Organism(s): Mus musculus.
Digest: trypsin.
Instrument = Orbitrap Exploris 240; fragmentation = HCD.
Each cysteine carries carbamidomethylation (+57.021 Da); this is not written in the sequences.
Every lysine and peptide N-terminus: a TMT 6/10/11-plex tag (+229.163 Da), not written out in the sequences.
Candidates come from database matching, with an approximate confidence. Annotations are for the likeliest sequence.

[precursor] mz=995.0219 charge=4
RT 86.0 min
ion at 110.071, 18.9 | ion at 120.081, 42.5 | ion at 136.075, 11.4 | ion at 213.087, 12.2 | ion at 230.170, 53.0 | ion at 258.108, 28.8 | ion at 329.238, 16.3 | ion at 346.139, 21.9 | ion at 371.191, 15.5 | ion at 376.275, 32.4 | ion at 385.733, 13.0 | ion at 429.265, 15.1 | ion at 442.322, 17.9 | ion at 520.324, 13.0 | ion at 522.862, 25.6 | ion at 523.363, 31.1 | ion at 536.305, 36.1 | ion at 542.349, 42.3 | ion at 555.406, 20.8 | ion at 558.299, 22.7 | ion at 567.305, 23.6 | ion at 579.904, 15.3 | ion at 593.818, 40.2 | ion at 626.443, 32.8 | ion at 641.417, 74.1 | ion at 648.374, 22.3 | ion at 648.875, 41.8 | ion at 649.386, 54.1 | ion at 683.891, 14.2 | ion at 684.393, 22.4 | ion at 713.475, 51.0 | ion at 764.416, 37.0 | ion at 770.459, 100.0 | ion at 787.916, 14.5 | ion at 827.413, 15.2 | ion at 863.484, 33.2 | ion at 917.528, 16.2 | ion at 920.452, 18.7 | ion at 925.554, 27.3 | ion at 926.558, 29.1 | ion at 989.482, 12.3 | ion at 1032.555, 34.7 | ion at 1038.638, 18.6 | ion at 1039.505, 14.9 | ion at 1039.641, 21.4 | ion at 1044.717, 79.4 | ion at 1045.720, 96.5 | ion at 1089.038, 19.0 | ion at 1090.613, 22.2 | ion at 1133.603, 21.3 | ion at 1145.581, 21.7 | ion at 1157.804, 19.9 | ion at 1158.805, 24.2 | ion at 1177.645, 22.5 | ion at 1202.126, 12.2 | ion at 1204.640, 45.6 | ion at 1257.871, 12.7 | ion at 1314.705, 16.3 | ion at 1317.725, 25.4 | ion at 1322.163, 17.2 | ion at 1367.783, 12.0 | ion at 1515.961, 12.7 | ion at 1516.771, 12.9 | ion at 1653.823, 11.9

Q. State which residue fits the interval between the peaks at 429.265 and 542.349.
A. The two peaks differ by 113.084; this matches leucine or isoleucine (L/I), residue mass 113.084.

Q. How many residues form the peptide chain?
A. 31 amino acid residues.

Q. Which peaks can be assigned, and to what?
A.
mz,ion
770.459,b5
641.417,b4
649.386,y3
230.170,tag ion
1204.640,b9
120.081,imm. F
542.349,b3
764.416,y4
536.305,y2
1032.555,b7
863.484,y5
376.275,y1
258.108,QE internal
1317.725,b10
1177.645,y9
1090.613,y8
1145.581,y18^2+
1133.603,b8
1089.038,y17^2+
110.071,imm. H
920.452,y14^2+
1322.163,y21-NH3^2+
1314.705,y10
917.528,b6
371.191,IQE internal
827.413,y13^2+
429.265,b2
1039.505,y16^2+
1516.771,y12
1202.126,y19^2+
1653.823,y13

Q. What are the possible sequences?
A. QALVEFDTAIQEILVTHWHSDHSGGIVDICK
Estimated confidence: 0.99
Another precursor seems to contribute: VLLASPDLQEAVEEVLPTLKK (3+), giving b2 442.322, b3 555.406, b4 626.443, b5 713.475, b7 925.554, b8 1038.638, y5 1044.717, y6 1157.804